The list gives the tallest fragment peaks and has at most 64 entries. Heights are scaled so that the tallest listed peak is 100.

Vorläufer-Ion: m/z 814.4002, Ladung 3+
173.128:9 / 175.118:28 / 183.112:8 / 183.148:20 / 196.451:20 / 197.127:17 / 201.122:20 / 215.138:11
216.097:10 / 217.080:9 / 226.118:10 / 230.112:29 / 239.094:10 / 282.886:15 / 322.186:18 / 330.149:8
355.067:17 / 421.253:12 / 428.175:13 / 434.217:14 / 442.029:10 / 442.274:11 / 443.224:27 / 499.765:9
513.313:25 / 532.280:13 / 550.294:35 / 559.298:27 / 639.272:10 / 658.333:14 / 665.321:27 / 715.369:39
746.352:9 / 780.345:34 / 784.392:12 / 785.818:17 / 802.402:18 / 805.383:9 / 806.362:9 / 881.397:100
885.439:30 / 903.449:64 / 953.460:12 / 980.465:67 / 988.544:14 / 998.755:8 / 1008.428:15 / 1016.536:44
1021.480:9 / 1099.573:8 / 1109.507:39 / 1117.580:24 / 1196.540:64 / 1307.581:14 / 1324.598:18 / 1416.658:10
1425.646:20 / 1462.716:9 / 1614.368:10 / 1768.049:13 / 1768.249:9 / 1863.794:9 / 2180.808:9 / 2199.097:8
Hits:
1) RVSVASDSTLTQSEVTDDEVFR, probability 0.99
Mods: none
Chemical formula: C101H165N29O41
Theoretical neutral mass: 2440.1718 Da
Error: +2.9 ppm
Explained intensity: 74%
Backbone bonds with an ion: 17 of 21
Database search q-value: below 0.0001
Source protein: D-arabinitol 2-dehydrogenase [ribulose-forming] (zgc:113054, A0A671XCN7)
What each peak is: 881.397 -> y7, 980.465 -> y8, 903.449 -> b9, 1196.540 -> y10, 1016.536 -> b10, 1109.507 -> y9, 715.369 -> b7, 550.294 -> y4, 780.345 -> y6, 885.439 -> b9-H2O, 230.112 -> internal TQ, 175.118 -> y1, 443.224 -> b9-H2O^2+, 665.321 -> y5, 559.298 -> b11^2+, 513.313 -> b5, 1117.580 -> b11, 201.122 -> internal VT, 1425.646 -> y12, 322.186 -> y2, 802.402 -> b8, 1324.598 -> y11, 197.127 -> internal TL-H2O, 1307.581 -> y11-NH3, 988.544 -> a10, 532.280 -> y4-H2O, 421.253 -> y3, 784.392 -> b8-H2O, 442.274 -> b4, 215.138 -> internal TL, 216.097 -> internal QS, 173.128 -> internal VT-CO, 499.765 -> b10-H2O^2+, 217.080 -> internal SE, 1099.573 -> b11-H2O, 183.112 -> internal VT-H2O

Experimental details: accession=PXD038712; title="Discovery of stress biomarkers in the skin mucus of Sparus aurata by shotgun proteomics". Organism(s): Sparus aurata. Recorded for this sample: material: skin mucus; treatment: hypoxia. Proteins were proteolysed with trypsin. Tandem mass spectra were obtained on Q Exactive.